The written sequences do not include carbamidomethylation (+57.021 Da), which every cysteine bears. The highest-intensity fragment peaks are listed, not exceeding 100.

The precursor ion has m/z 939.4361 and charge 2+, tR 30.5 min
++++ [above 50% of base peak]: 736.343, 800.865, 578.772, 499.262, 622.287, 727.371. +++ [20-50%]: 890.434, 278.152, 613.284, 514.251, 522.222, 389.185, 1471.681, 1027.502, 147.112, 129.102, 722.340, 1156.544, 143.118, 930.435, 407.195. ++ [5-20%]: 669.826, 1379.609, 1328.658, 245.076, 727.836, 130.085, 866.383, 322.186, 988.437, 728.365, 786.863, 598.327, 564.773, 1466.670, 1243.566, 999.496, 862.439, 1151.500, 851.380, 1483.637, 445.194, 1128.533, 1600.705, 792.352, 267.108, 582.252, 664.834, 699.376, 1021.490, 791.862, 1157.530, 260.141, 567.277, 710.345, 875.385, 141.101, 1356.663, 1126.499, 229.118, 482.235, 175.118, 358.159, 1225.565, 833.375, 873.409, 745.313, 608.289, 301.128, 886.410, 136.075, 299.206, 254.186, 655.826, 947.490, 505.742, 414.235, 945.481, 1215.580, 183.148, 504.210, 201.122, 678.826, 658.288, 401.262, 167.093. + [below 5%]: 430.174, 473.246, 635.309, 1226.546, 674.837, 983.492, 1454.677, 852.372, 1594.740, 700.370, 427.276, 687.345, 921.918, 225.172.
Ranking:
  RLNDVEYHESIDEMK (99%)
Modified residues: none
Calculated monoisotopic mass: 1876.8625 Da
Precursor error: -2.6 ppm
Share of listed intensity explained: 81%
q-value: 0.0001
Protein match: Bacterioferritin (bfr, P0ABD3)
Location: 39-53
Order not shown by the fragments: R1-D4
Peak assignments:
- y1, 147.112
- y2, 278.152
- y3, 407.195
- y4, 522.222
- y5, 635.309
- y6, 722.340
- y7, 851.380
- y8, 988.437
- y9, 1151.500
- y11, 1379.609
- b4, 499.262
- b5, 598.327
- b6, 727.371
- b7, 890.434
- b8, 1027.502
- b8^2, 514.251
- b9, 1156.544
- b9^2, 578.772
- b10, 1243.566
- b10^2, 622.287
- b11, 1356.663
- b11^2, 678.826
- b12, 1471.681
- b12^2, 736.343
- b13^2, 800.865
- b14^2, 866.383
- y1-H2O, 129.102
- y1-NH3, 130.085
- y2-H2O, 260.141
- y3-H2O, 389.185
- y4-H2O, 504.210
- y7-H2O, 833.375
- b4-NH3, 482.235
- b6-NH3, 710.345
- b7-NH3, 873.409
- b10-H2O, 1225.565
- b10-NH3, 1226.546
- b10-H2O^2, 613.284
- b11-H2O^2, 669.826
- b12-NH3^2, 727.836
- b13-H2O^2, 791.862
- b13-NH3^2, 792.352
- a6, 699.376
- a7, 862.439
- a8, 999.496
- a9, 1128.533
- a10, 1215.580
- a11, 1328.658
- p-H2O^2, 930.435
- int(SI), 201.122
- int(VE), 229.118
- int(DE), 245.076
- int(HE), 267.108
- int(YH), 301.128
- int(IDE), 358.159
- int(EYH), 430.174
- int(ESID), 445.194
- immonium Y, 136.075

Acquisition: Organism(s): Escherichia coli. The proteins underwent trypsin digestion. Mass spectrometer Q Exactive, fragmentation HCD.